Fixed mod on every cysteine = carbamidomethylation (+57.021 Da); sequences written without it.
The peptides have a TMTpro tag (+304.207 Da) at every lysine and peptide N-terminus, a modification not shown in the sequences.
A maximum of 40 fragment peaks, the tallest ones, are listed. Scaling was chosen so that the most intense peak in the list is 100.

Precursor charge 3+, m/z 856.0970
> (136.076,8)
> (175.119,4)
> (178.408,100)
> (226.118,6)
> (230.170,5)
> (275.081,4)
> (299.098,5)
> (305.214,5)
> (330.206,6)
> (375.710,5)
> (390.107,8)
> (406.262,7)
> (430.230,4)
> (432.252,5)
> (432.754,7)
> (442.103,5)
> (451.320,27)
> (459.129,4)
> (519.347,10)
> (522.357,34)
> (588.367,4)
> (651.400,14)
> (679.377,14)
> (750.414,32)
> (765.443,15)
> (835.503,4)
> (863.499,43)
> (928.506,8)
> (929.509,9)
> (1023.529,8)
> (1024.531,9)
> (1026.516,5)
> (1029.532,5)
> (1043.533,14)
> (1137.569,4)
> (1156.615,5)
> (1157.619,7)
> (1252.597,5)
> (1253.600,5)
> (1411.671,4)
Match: TICALCNDSALDYNEAK - almost certain
Monoisotopic mass: 2565.2700 Da; Matched intensity: 63%; Bond coverage: 15 of 16; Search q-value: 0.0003; Residues whose order the peaks leave open: S9-A10
Identified fragments:
> (136.076,8) (imm. Y)
> (175.119,4) (none)
> (178.408,100) (none)
> (226.118,6) (none)
> (230.170,5) (none)
> (275.081,4) (CN internal)
> (299.098,5) (none)
> (305.214,5) (whole tag)
> (330.206,6) (none)
> (375.710,5) (none)
> (390.107,8) (CND internal)
> (406.262,7) (b1)
> (430.230,4) (none)
> (432.252,5) (none)
> (432.754,7) (none)
> (442.103,5) (none)
> (451.320,27) (y1)
> (459.129,4) (none)
> (519.347,10) (b2)
> (522.357,34) (y2)
> (588.367,4) (none)
> (651.400,14) (y3)
> (679.377,14) (b3)
> (750.414,32) (b4)
> (765.443,15) (y4)
> (835.503,4) (a5)
> (863.499,43) (b5)
> (928.506,8) (y5)
> (929.509,9) (y5+i)
> (1023.529,8) (b6)
> (1024.531,9) (b6+i)
> (1026.516,5) (y6-NH3)
> (1029.532,5) (none)
> (1043.533,14) (y6)
> (1137.569,4) (b7)
> (1156.615,5) (y7)
> (1157.619,7) (none)
> (1252.597,5) (b8)
> (1253.600,5) (b8+i)
> (1411.671,4) (none)

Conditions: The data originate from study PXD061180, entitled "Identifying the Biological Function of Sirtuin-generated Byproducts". Derived from Homo sapiens. Sample conditions: strain: HCT116; material: cell lysate; extract: soluble fraction after 48-58 °C heat gradient; multiplexed treatments: water control, O-acetyl-ADP-ribose, ADP-ribose, nicotinamide, NAD, AMP (1 mM each). Proteins were cut into peptides with trypsin. These are HCD spectra acquired on Orbitrap Fusion Lumos.